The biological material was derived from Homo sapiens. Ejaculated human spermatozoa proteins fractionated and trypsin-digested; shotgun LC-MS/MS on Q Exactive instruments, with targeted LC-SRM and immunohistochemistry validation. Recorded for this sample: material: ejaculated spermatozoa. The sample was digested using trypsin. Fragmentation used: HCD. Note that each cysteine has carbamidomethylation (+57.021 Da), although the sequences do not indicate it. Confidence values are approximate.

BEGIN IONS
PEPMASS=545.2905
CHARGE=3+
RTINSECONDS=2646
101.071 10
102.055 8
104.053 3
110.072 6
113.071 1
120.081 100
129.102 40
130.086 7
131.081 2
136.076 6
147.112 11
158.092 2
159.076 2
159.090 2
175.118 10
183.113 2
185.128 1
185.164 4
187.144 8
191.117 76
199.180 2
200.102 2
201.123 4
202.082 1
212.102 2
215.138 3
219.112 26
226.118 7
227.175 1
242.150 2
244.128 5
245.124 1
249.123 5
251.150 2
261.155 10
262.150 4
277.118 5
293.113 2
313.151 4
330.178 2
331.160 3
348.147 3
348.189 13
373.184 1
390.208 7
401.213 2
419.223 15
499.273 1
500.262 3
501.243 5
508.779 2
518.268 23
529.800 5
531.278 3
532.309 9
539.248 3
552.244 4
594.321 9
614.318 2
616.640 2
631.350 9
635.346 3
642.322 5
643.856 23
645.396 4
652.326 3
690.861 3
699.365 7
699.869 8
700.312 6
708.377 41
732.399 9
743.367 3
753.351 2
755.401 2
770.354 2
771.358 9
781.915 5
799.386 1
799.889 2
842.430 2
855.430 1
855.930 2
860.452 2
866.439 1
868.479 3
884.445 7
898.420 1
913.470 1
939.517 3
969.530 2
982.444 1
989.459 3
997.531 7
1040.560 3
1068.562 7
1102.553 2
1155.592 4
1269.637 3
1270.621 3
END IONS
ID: AFEVERQELLASNK 99%
Chemical formula: C71H116N20O24
Theoretical neutral mass: 1632.8471 Da
Precursor mass error: +1.6 ppm
Matched intensity: 66%
Bonds covered: 11 of 13
Protein match: Dynein regulatory complex protein 1 (DRC1, Q96MC2)
Protein positions: 228-241
Protein's organism: Homo sapiens
Measured neutral mass: 1632.850 Da
Ions assigned: 120.081 imm(F), 191.117 a2, 708.377 y12++, 129.102 y1-H2O, 219.112 b2, 643.856 y11++, 419.223 y4, 348.189 y3, 147.112 y1, 261.155 y2, 101.071 imm(Q), 532.309 y5, 594.321 y10++, 102.055 imm(E), 699.869 y12-NH3++, 699.365 y12-H2O++, 130.086 y1-NH3, 244.128 y2-NH3, 529.800 y9++, 781.915 y13++, 249.123 FE-CO internal, 277.118 FE internal, 645.396 y6, 989.459 b8, 1269.637 b11-NH3, 331.160 y3-NH3, 635.346 y11-NH3++, 199.180 LL-CO internal, 401.213 y4-H2O, 159.076 AS internal, 131.081 y2++, 330.178 y3-H2O, 1102.553 b9, 185.128 LA internal, 202.082 SN internal, 227.175 LL internal